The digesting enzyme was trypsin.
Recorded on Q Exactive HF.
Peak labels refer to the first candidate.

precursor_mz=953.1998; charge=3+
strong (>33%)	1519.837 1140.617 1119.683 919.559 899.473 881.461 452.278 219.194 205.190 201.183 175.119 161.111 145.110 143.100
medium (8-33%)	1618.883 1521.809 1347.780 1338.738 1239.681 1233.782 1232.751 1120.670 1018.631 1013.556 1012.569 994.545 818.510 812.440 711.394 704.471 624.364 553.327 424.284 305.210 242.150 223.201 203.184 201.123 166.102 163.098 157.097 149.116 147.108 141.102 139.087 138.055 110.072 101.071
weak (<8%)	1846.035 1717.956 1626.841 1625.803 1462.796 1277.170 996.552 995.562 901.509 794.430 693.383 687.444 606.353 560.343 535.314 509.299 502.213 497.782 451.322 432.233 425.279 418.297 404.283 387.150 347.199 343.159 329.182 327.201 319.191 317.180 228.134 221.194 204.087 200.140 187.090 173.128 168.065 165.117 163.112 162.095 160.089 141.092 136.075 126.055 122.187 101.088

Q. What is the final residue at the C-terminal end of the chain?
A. Arginine [R].

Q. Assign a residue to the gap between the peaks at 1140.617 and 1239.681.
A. Gap of 99.064 observed, consistent with residue mass 99.068 for valine (V).

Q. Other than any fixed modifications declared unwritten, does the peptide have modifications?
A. The answer is yes: an iTRAQ 8-plex tag on the N-terminus and an iTRAQ 8-plex tag on K20.

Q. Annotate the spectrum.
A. y1 +R at 175.119, y3 +PK[iTRAQ8plex] at 704.471, y4 +N at 818.510, y5 +T at 919.559, y6 +V at 1018.631, y7 +T at 1119.683, y7++ at 560.343, y8 +L at 1232.751, y9 +D at 1347.780, y10 +D at 1462.796, y11 +G at 1519.837, y12 +V at 1618.883, y13 +V at 1717.956, y14 +Q at 1846.035, b1 +[iTRAQ8plex]-F at 452.278, b2 +T at 553.327, b3 +A at 624.364, b4 +S at 711.394, b5 +T at 812.440, b6 +S at 899.473, b7 +I at 1012.569, b8 +Q at 1140.617, b9 +V at 1239.681, b10 +V at 1338.738, b13 +GDD at 1625.803, y3-NH3 at 687.444, b2-H2O at 535.314, b3-H2O at 606.353, b4-H2O at 693.383, b5-H2O at 794.430, b6-H2O at 881.461, b7-H2O at 994.545, a1 at 424.284, int. VG at 157.097, int. SI-CO at 173.128, int. QV-CO at 200.140, int. SI at 201.123, int. QV at 228.134, int. IQ at 242.150, int. QVV at 327.201, int. SIQ at 329.182, int. VGDD at 387.150, immonium Q at 101.071, cleaved tag at 305.210

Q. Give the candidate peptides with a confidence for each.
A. {"[iTRAQ8plex]-FTASTSIQVVGDDLTVTNPK[iTRAQ8plex]R": "firm, 99%"}

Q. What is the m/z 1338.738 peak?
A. Assignment for m/z 1338.738: b10, i.e. the first 10 residues (FTASTSIQVV), charge 1+.

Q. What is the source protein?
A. phosphopyruvate hydratase (A0A3Q1GHD0), residues 330 to 350; number of other genes with the same peptide: 3.

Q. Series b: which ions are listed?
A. b1, b2, b3, b4, b5, b6, b7, b8, b9, b10 and b13.